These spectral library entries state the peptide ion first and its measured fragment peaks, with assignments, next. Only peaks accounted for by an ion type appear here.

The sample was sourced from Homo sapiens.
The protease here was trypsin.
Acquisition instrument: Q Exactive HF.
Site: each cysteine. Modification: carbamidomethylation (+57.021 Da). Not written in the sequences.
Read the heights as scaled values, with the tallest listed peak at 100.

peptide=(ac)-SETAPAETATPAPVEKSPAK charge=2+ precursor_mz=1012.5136
169.097 ... 8 (int. AP)
241.082 ... 13 (b2-H2O+)
259.091 ... 10 (b2+)
298.140 ... 34 (int. PAE)
315.203 ... 20 (y3+)
342.130 ... 100 (b3-H2O+)
360.140 ... 37 (b3+)
399.188 ... 20 (int. ETAP)
402.234 ... 11 (y4+)
413.167 ... 87 (b4-H2O+)
431.177 ... 25 (b4+)
470.224 ... 12 (int. PAETA)
530.329 ... 9 (y5+)
571.274 ... 20 (int. PAETAT)
622.355 ... 8 (int. PAPVEK)
788.422 ... 11 (y16-H2O++)
788.924 ... 14 (y16-H2O++ isotope)
797.429 ... 57 (y16++)
797.930 ... 78 (y16++ isotope)
832.947 ... 13 (y17++)
855.497 ... 24 (y8+)
1004.008 ... 12 (prec-NH3++)
1023.585 ... 82 (y10+)
1124.638 ... 28 (y11+)
1195.672 ... 22 (y12+)
1296.722 ... 29 (y13+)
1425.762 ... 12 (y14+)
1593.852 ... 71 (y16+)
1594.853 ... 84 (y16+ isotope)
Chance of being right: 99%

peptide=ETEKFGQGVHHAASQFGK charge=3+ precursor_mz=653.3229
147.113 ... 50 (y1+)
186.124 ... 18 (y2-H2O+)
203.102 ... 16 (a2+)
204.134 ... 62 (y2+)
213.087 ... 30 (b2-H2O+)
240.134 ... 44 (y4++)
351.203 ... 38 (y3+)
423.217 ... 58 (y8++)
491.747 ... 32 (y9++)
533.615 ... 15 (y15+++)
625.302 ... 31 (y12-NH3++)
637.332 ... 32 (y6+)
647.319 ... 100 (prec-H2O+++)
662.331 ... 54 (y13++)
708.368 ... 51 (y7+)
735.867 ... 92 (y14++)
795.378 ... 18 (b15-H2O++)
799.915 ... 30 (y15++)
804.384 ... 16 (b15++)
845.428 ... 47 (y8+)
864.433 ... 22 (y16++)
982.490 ... 17 (y9+)
1095.523 ... 15 (b10-H2O+)
1113.529 ... 17 (b10+)
Chance of being right: 99%